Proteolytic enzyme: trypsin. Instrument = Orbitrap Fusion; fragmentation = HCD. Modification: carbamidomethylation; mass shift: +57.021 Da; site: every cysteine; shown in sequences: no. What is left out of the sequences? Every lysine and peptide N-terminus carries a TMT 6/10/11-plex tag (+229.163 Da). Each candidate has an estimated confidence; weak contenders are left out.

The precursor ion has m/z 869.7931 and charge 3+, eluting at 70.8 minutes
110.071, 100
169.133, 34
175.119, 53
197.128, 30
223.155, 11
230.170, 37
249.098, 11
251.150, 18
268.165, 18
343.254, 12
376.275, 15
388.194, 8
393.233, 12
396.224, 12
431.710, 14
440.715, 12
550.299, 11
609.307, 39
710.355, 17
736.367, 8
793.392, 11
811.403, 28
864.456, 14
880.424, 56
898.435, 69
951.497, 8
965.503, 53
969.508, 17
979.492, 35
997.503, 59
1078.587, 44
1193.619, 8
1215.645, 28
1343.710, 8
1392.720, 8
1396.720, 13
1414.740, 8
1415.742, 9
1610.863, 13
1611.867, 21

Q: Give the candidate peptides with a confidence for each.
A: YTDTTSVPVAQHLTNTVFIDR (99%)

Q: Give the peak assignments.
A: 110.071 -> immonium H, 898.435 -> b6, 997.503 -> b7, 880.424 -> b6-H2O, 175.119 -> y1, 965.503 -> y8, 1078.587 -> y9, 609.307 -> b3, 230.170 -> tag ion, 979.492 -> b7-H2O, 169.133 -> internal-VP-CO, 197.128 -> internal-VP, 811.403 -> b5, 1215.645 -> y10, 1611.867 -> y14 iso1, 251.150 -> internal-HL, 268.165 -> internal-PVA, 969.508 -> a7, 710.355 -> b4, 864.456 -> y7, 1396.720 -> y12-H2O, 1610.863 -> y14, 393.233 -> b1, 396.224 -> internal-PVAQ, 550.299 -> y4, 223.155 -> internal-HL-CO, 793.392 -> b5-H2O, 1415.742 -> y12 iso1, 1392.720 -> b11, 1414.740 -> y12, 1193.619 -> b9, 1343.710 -> y11

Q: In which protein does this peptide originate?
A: Splicing factor SRp54 (Srp54, O61646), residues 59 to 79.

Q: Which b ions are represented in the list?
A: b1, b3, b4, b5, b6, b7, b9 and b11.